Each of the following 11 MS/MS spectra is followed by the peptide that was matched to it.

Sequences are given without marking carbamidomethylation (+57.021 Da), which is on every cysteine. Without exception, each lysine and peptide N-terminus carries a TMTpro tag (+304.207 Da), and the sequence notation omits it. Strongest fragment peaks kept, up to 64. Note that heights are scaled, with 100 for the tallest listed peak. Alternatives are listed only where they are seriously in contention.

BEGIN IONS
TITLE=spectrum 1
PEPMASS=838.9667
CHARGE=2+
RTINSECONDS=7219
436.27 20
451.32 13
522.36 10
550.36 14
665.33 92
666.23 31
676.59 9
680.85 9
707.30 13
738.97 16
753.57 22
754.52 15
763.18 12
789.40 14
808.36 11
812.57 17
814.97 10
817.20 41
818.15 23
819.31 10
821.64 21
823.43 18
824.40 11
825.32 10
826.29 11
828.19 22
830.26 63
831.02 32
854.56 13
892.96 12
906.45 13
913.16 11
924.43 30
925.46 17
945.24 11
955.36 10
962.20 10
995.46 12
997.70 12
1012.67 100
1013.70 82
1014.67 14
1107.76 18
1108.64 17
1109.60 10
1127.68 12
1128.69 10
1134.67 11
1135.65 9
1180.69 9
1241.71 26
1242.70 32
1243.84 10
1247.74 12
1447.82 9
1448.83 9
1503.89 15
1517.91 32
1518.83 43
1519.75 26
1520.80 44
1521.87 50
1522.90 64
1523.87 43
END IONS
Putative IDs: {"MNDGTTPLILAAR": 0.99}
Modifications: only the fixed ones
Bonds covered: 7 of 12
Source protein: Neurogenic locus notch homolog protein 2 (NOTCH2, Q04721)
Species: Homo sapiens
Order not shown by the fragments: G4-T5, P7-L8, L10-R13
Labelled peaks:
436.27,b1
522.36,a2
550.36,b2
665.33,b3
666.23,b3+i
753.57,y7
823.43,b5
824.40,b5+i
830.26,parent-18^2
854.56,y8
906.45,b6-18
924.43,b6
925.46,b6+i
1012.67,y10
1013.70,y10+i
1127.68,y11
1128.69,y11+i
1134.67,b8
1135.65,b8+i
1241.71,y12
1247.74,b9

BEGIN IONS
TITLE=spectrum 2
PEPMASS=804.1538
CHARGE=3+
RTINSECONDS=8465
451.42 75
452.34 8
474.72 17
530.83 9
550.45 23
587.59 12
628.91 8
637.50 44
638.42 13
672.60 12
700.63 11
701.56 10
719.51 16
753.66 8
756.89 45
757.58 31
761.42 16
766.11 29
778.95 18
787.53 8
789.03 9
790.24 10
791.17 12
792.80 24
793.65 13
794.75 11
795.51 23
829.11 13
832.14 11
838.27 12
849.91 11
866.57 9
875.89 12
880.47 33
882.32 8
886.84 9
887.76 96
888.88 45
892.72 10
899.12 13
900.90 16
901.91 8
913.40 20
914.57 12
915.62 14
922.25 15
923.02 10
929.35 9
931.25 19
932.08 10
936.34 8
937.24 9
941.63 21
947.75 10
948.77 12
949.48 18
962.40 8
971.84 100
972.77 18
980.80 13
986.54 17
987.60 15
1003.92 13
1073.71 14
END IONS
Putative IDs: {"SLTLGPSLSLGSISGVSVK": 0.90}
Modifications: only the fixed ones
Bonds covered: 6 of 18
Source protein: Protein cordon-bleu (COBL, O75128)
Species: Homo sapiens
Order not shown by the fragments: S1-L4, G5-L8, S9-I13, S14-V16
Labelled peaks:
451.42,y1
452.34,y1+i
550.45,y2
637.50,y3
638.42,y3+i
719.51,b4
766.11,b13^2
880.47,y6
887.76,b16^2
931.25,b17^2
971.84,b18-18^2
980.80,b18^2
1073.71,b8

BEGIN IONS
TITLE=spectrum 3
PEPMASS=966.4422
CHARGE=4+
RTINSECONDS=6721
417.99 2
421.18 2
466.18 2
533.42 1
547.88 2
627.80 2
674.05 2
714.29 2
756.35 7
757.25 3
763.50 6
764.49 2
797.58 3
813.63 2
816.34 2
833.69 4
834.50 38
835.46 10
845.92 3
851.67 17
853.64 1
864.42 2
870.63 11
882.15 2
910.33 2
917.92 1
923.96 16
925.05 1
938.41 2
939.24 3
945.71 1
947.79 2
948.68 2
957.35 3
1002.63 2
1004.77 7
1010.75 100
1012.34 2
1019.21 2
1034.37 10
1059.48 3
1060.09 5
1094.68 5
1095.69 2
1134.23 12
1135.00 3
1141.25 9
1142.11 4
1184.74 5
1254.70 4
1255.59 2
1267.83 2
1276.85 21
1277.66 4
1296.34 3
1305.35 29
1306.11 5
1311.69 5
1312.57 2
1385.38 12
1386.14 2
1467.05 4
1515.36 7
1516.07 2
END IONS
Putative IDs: {"LDTEAPYCGPSSYNQGQESGAGCGPGDVFPERR": 0.99}
Modifications: only the fixed ones
Bonds covered: 12 of 32
Source protein: Keratinocyte proline-rich protein (KPRP, Q5T749)
Species: Homo sapiens
Order not shown by the fragments: L1-D2, T3-E4, P6-Y7, P10-S11, Q15-Q17, E18-A21, G22-R33
Labelled peaks:
533.42,b2
674.05,y12^2
763.50,b4
764.49,b4+i
834.50,b5
835.46,b5+i
845.92,y16^2
851.67,y24^3
870.63,y25^3
923.96,y26^3
1002.63,y19^2
1010.75,y28^3
1034.37,y29^3
1059.48,y20^2
1094.68,b7
1095.69,b7+i
1141.25,y21^2
1184.74,y22^2
1254.70,b8
1255.59,b8+i
1276.85,y24^2
1305.35,y25^2
1311.69,b9
1312.57,b9+i
1385.38,y26^2
1515.36,y28^2

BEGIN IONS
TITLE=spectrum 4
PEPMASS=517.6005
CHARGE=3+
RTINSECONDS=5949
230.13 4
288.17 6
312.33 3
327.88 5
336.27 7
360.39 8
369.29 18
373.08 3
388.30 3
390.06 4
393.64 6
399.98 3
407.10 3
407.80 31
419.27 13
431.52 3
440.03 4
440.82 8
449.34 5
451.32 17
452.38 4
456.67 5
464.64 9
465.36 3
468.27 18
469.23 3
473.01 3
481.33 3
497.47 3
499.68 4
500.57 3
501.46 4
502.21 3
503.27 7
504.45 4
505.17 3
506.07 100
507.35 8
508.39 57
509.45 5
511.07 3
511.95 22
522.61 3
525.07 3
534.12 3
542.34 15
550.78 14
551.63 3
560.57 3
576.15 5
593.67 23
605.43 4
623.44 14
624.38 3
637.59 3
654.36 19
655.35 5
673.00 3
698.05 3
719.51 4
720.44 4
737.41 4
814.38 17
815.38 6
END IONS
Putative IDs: {"YWCNDGK": 0.99}
Modifications: only the fixed ones
Bonds covered: 6 of 6
Source protein: Lysozyme C (LYZ, P61626)
Species: Homo sapiens
Order not shown by the fragments: none
Labelled peaks:
369.29,y4^2
407.80,b3^2
451.32,y1
452.38,y1+i
464.64,b4^2
468.27,b1
469.23,b1+i
508.39,y2
509.45,y2+i
511.95,parent-18^3
542.34,y6^2
550.78,b6^2
623.44,y3
624.38,y3+i
654.36,b2
655.35,b2+i
737.41,y4
814.38,b3
815.38,b3+i

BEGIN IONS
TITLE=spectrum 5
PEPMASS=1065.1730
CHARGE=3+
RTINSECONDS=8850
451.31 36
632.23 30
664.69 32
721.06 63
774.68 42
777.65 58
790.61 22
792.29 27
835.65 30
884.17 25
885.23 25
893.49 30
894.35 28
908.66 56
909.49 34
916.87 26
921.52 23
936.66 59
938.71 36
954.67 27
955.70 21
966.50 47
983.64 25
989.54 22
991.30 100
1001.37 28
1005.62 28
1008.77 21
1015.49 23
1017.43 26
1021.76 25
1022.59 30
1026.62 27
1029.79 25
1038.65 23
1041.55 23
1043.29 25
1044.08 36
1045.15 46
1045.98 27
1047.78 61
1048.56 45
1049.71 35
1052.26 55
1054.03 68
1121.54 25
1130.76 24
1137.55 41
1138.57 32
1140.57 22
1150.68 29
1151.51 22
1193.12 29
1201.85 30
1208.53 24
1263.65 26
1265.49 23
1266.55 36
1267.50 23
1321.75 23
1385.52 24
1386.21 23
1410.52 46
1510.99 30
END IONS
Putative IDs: {"VSSNYVDEELLDFLQDETCQQNSR": 0.90}
Modifications: only the fixed ones
Bonds covered: 8 of 23
Source protein: Uncharacterized protein KIAA0232 (KIAA0232, Q92628)
Species: Homo sapiens
Order not shown by the fragments: V1-V6, D7-F13, Q20-R24
Labelled peaks:
632.23,y5
792.29,y6
893.49,y7
908.66,b13^2
954.67,b6
989.54,y16-18^2
1022.59,y8
1041.55,a7
1137.55,y9
1138.57,y9+i
1201.85,b18^2
1265.49,y10

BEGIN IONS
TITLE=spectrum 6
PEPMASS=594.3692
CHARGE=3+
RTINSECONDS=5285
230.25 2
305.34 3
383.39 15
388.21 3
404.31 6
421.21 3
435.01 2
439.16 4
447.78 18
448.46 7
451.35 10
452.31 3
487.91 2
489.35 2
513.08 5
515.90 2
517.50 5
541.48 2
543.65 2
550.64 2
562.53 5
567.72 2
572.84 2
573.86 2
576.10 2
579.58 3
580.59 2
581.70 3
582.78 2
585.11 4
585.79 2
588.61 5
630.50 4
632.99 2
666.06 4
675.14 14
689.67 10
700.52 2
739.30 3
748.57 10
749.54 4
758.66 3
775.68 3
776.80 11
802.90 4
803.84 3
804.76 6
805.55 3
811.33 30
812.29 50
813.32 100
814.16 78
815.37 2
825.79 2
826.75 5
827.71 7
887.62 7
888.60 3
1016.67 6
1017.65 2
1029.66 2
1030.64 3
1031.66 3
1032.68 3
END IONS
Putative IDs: {"VLLQEEGTRK": 0.99}
Modifications: only the fixed ones
Bonds covered: 7 of 9
Source protein: Desmoplakin (DSP, P15924)
Species: Homo sapiens
Order not shown by the fragments: G7-R9
Labelled peaks:
383.39,y4^2
404.31,b1
447.78,y5^2
451.35,y1
452.31,y1+i
517.50,b2
630.50,b3
632.99,y8^2
666.06,b9^2
689.67,y9^2
748.57,y4-17
749.54,y4-17+i
758.66,b4
887.62,b5
888.60,b5+i
1016.67,b6
1017.65,b6+i

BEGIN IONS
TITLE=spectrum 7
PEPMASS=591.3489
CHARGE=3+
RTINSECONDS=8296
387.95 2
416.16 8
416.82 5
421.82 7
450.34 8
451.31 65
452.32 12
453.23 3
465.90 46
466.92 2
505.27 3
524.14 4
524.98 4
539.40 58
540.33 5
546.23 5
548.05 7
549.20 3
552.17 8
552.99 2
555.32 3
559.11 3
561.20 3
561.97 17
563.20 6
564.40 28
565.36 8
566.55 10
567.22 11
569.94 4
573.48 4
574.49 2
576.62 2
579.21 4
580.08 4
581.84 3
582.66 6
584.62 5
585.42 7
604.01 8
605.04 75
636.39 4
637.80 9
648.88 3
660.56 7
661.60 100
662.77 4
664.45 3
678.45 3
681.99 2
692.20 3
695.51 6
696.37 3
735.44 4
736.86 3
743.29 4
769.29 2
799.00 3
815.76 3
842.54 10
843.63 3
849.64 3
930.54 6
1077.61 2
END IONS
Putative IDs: {"GGNANLVFMLK": 0.98}
Modifications: only the fixed ones
Bonds covered: 4 of 10
Source protein: A-kinase anchor protein 13 (AKAP13, Q12802)
Species: Homo sapiens
Order not shown by the fragments: G1-V7
Labelled peaks:
451.31,y1
452.32,y1+i
465.90,b7^2
505.27,a3
539.40,b8^2
564.40,y2
565.36,y2+i
605.04,b9^2
661.60,b10^2
678.45,y3-17
695.51,y3
696.37,y3+i
842.54,y4
843.63,y4+i
930.54,b7
1077.61,b8

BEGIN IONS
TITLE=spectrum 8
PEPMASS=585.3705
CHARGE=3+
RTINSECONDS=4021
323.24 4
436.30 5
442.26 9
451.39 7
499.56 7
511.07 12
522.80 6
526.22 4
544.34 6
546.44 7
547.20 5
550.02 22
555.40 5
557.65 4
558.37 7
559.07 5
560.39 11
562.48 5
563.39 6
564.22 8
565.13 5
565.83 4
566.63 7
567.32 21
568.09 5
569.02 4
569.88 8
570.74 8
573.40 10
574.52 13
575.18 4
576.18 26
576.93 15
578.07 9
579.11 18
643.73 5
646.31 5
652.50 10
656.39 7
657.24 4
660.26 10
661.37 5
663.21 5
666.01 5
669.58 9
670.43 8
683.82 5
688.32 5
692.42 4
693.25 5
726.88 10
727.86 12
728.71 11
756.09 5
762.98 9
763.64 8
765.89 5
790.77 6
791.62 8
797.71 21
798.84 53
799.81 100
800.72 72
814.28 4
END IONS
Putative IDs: {"MGVAAHKK": 0.90}
Modifications: only the fixed ones
Bonds covered: 3 of 7
Source protein: Protein S100-A8 (S100A8, P05109)
Species: Homo sapiens
Order not shown by the fragments: G2-A5, H6-K7
Labelled peaks:
451.39,y1
511.07,y3^2
564.22,a3
652.50,b7^2
660.26,y7^2

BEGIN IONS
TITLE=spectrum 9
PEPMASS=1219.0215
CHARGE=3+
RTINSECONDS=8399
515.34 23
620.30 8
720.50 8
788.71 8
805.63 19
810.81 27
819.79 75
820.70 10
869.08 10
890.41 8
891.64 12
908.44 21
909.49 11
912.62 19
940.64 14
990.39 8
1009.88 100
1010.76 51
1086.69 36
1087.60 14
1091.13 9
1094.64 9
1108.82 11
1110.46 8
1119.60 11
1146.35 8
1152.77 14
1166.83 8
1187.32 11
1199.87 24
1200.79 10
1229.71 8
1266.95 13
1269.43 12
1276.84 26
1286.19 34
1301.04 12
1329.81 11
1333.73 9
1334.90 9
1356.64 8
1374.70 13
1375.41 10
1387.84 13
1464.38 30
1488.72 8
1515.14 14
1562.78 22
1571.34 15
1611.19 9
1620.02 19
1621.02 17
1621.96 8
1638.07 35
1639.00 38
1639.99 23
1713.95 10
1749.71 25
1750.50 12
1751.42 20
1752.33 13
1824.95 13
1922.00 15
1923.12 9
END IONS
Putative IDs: {"SQVTSTPISKPPPPLETSLPFLTIPENR": 0.90}
Modifications: only the fixed ones
Bonds covered: 10 of 27
Source protein: KN motif and ankyrin repeat domain-containing protein 1 (KANK1, Q14678)
Species: Homo sapiens
Order not shown by the fragments: S1-T4, S5-T6, P7-I8, S9-K10, P13-E16, T17-S18, F21-I24, P25-R28
Labelled peaks:
515.34,y4
720.50,b4
819.79,b10^2
891.64,b6-17
908.44,b6
909.49,b6+i
912.62,y16^2
1009.88,y18^2
1086.69,y9
1087.60,y9+i
1199.87,y10
1200.79,y10+i
1269.43,y20^2
1333.73,b20^2
1374.70,y22^2
1387.84,y12
1571.34,b24^2
1638.07,b10
1639.00,b10+i

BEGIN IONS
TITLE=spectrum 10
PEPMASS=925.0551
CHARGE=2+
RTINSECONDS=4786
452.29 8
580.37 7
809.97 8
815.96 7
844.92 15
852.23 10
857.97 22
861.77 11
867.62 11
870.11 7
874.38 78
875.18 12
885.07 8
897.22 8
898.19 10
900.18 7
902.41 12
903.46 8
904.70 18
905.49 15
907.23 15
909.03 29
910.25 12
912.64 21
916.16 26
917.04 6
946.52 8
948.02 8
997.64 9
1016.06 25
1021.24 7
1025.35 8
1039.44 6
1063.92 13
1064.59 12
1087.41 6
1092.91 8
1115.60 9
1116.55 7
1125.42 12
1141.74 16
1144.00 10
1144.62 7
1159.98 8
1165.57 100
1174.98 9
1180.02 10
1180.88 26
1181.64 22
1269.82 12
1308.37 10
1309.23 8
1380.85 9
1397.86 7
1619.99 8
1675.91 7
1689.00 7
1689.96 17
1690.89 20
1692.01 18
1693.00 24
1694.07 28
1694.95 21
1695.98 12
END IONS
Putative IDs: {"FQGAGSNKK": 0.90}
Modifications: only the fixed ones
Bonds covered: 4 of 8
Source protein: Interleukin enhancer-binding factor 3 (ILF3, Q12906)
Species: Homo sapiens
Order not shown by the fragments: G3-A4, G5-S6, N7-K9
Labelled peaks:
452.29,b1
580.37,b2
916.16,parent-18^2
997.64,y3
1141.74,y5
1269.82,y7
1380.85,b8-18 or y8-17
1397.86,y8

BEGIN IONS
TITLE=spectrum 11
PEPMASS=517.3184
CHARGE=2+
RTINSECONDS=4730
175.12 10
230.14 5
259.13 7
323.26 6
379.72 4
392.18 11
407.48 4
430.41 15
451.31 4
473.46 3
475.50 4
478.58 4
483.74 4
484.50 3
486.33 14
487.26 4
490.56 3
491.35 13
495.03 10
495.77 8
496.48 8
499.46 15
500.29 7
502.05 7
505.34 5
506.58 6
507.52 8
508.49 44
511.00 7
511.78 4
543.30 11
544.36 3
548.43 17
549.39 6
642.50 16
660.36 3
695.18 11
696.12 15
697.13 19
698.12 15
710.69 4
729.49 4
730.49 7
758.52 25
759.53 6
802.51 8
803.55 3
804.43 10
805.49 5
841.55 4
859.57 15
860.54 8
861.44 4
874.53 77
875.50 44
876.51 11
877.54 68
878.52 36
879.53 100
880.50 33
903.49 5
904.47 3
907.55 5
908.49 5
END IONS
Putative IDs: {"SVGPLTR": 0.95}
Modifications: only the fixed ones
Bonds covered: 5 of 6
Source protein: Ephrin type-A receptor 2 (EPHA2, P29317)
Species: Homo sapiens
Order not shown by the fragments: P4-L5
Labelled peaks:
175.12,y1
259.13,y2-17
392.18,b1
473.46,b2-18
486.33,y4
487.26,y4+i
491.35,b2
508.49,parent-18^2
543.30,y5
544.36,y5+i
548.43,b3
549.39,b3+i
642.50,y6
730.49,a5
758.52,b5
759.53,b5+i
841.55,b6-18
859.57,b6
860.54,b6+i

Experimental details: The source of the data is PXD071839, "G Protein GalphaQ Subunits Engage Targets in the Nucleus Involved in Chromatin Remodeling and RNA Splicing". Sample organism: Homo sapiens. Proteins were digested with trypsin. Recorded with CID fragmentation (instrument: Orbitrap Fusion). Fragment m/z values are accurate only to about 0.5.